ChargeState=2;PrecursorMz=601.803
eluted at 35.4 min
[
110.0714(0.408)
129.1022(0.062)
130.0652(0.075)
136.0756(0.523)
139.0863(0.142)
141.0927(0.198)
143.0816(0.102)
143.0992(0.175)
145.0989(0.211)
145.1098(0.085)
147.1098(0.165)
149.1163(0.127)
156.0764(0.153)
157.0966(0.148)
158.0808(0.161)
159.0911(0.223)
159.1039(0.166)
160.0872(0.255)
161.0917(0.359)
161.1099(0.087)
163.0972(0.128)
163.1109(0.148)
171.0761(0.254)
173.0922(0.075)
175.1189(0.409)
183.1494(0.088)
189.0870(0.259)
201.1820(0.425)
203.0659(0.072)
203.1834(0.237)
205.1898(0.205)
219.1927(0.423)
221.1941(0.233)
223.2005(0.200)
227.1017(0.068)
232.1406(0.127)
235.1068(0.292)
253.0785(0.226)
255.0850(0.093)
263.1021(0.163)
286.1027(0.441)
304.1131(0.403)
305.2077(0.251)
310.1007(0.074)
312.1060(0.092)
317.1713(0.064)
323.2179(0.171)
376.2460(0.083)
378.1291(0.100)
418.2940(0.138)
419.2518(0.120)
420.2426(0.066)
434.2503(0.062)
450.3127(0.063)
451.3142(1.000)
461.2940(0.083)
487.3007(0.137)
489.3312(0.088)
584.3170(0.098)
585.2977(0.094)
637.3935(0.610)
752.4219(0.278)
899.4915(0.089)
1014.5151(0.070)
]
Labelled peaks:
451.3142,y1+
637.3935,y2+
752.4219,y3+
899.4915,y4+
1014.5151,y5+
189.0870,b2+
304.1131,b3+
171.0761,b2-H2O+
286.1027,b3-H2O+
161.0917,a2+
378.1291,internal DFD
159.0911,W immonium
Proposed peptides:
1) TSDFDWK[+304.2054], probability 0.98
Chemical formula: C48[13C]7H79N12[15N]O17
Calculated monoisotopic mass: 1201.5922 Da
Bond coverage: 5 of 6
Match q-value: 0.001
Protein match: Beta-1,3-glucan-binding protein (C7M84_011251, A0A423T231)
Observed mass: 1201.591 Da

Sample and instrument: The sample derives from Penaeus vannamei. Sample details: material: hepatopancreas; treatment: white spot syndrome virus infection; time: 12 h post infection. The digestion used trypsin. Mass spectrometer: Q Exactive HF.